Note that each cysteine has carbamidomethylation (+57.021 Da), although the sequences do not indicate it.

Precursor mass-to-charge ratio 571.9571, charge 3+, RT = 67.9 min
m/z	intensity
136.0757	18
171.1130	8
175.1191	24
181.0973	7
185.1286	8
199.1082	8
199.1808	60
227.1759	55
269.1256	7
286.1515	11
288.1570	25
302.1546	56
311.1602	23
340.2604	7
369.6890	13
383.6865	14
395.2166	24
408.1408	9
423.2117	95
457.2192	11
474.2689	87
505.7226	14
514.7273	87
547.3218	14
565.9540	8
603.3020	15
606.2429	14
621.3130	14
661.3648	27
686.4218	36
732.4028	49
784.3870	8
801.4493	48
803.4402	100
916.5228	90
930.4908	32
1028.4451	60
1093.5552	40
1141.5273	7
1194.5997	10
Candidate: REHPTYEDIVGLER (very strong, 99%)
Elemental formula: C74H116N22O25; Calculated monoisotopic mass: 1712.8482 Da; Matched intensity: 62%; From protein: ESX-1 secretion-associated protein EspB (espB, P9WJD9); Order not shown by the fragments: R1-E2, G11-E13
Annotation: 175.12 [y1 +R], 474.27 [y4 +GLE], 686.42 [y6 +IV], 801.45 [y7 +D], 930.49 [y8 +E], 1093.56 [y9 +Y], 1194.60 [y10 +T], 286.15 [b2 +RE], 423.21 [b3 +H], 621.31 [b5 +PT], 311.16 [b5++], 1028.45 [b8 +YED], 514.73 [b8++], 1141.53 [b9 +I], 269.13 [b2-NH3], 603.30 [b5-H2O], 302.15 [b5-H2O++], 383.69 [b6-H2O++], 505.72 [b8-H2O++], 395.22 [a3], 565.95 [precursor-H2O+++], 171.11 [int(GL)], 181.10 [int(PT-H2O)], 199.11 [int(PT)], 408.14 [int(YED)], 606.24 [int(PTYED)], 136.08 [Imm-Y]
Apparently also in the isolation window: ILIAANGTLTR, charge 2, m/z 571.85; its peaks: 227.18 [b2], 340.26 [b3], 547.32 [y5], 661.36 [y6], 732.40 [y7], 803.44 [y8], 916.52 [y9]

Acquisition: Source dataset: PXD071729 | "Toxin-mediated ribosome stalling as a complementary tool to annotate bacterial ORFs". The sample comes from Mycobacterium tuberculosis H37Rv. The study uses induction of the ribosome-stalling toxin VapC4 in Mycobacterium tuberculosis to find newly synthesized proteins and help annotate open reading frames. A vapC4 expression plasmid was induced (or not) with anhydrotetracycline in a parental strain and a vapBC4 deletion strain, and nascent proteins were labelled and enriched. Protease: trypsin. Mass spectrometer used: Orbitrap Eclipse.